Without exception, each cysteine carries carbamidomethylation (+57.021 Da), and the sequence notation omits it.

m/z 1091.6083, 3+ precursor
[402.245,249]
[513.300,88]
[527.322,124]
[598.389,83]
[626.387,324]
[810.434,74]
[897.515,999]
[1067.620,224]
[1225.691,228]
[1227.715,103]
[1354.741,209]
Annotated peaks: 402.245 [y4+] | 897.515 [y9+] | 1067.620 [y11+ +GI] | 1225.691 [y13+ +GT] | 1354.741 [y14+ +E] | 527.322 [b6+] | 626.387 [b7+ +V] | 598.389 [a7+]
Top hit: IVTGVGVPQITAIADAVEALEGTGIPVIADGGIR
Probability: 0.60
Observed mass: 3271.803 Da

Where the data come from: The digestion used trypsin. Peptides were fragmented with HCD and the spectra were recorded on Q Exactive HF.